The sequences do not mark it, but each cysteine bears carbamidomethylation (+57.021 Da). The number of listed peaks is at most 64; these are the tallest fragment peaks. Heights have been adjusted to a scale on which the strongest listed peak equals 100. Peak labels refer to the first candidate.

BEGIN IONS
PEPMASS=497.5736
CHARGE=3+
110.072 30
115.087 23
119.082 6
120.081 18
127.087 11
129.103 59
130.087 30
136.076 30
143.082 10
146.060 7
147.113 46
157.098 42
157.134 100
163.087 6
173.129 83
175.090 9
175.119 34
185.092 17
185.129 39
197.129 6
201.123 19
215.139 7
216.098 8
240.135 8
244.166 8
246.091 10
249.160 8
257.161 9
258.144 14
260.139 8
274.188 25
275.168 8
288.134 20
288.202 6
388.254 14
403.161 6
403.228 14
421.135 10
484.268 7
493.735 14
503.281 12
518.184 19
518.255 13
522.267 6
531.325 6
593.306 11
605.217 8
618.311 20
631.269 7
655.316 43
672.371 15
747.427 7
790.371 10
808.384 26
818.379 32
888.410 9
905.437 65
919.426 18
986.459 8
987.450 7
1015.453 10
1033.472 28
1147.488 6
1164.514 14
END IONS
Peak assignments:
Imm-H	110.072
Imm-Y	136.076
a2	157.134
y1	175.119
b2	185.129
y2-NH3	257.161
y2	274.188
y3	403.228
y4	518.255
y5	655.316
y6	818.379
y7	919.426
y8-H2O	1015.453
y8	1033.472
y9-NH3	1147.488
y9	1164.514
Peptide candidates:
  ALAAMNTYHDEVR, 0.99
PTMs: none
Calculated monoisotopic mass: 1489.6984 Da
Precursor mass error: +0.4 ppm
Share of listed intensity explained: 36%
Residues the ladder does not order: A1-L2

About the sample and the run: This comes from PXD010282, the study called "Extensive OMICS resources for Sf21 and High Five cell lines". The study's record names Spodoptera frugiperda and Trichoplusia ni. Sample details: strain: Sf21; material: cells; extract: tryptic peptides, high pH reversed-phase prefractionated; method: MaxQuant Andromeda peak list, HCD FTMS. enzyme=trypsin. Note that fragments of known charge are reported as if singly charged.